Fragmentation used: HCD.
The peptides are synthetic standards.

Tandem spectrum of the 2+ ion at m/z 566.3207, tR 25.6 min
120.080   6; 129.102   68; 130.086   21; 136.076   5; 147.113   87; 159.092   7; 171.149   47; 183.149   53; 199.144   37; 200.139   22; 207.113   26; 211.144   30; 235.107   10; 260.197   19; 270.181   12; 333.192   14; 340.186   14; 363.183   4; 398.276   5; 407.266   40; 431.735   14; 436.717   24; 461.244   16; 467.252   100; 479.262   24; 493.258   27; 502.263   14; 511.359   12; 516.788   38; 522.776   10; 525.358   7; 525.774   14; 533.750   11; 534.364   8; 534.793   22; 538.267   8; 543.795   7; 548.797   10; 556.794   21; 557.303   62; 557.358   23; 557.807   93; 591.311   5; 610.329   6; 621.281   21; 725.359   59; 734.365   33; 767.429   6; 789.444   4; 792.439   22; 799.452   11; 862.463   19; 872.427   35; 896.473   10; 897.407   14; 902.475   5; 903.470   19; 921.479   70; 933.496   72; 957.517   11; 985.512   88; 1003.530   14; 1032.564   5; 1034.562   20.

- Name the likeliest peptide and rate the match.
  VVAKLC[Carbamidomethyl]QWK (very high, 99%)

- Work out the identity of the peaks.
  147.113 is y1, 333.192 is y2, 621.281 is y4, 734.365 is y5, 862.463 is y6, 431.735 is y6++, 933.496 is y7, 467.252 is y7++, 1032.564 is y8, 516.788 is y8++, 199.144 is b2, 270.181 is b3, 398.276 is b4, 511.359 is b5, 799.452 is b7, 129.102 is y1-H2O, 130.086 is y1-NH3, 171.149 is a2, 557.807 is precursor-NH3++, 200.139 is internal AK, 159.092 is W immonium
Another precursor seems to contribute: PIENRDFLK, charge 2, m/z 566.31; its peaks: 211.144 is b2, 260.197 is y2, 340.186 is b3, 407.266 is y3, 610.329 is b5, 725.359 is b6, 792.439 is y6, 872.427 is b7, 921.479 is y7, 985.512 is b8, 1034.562 is y8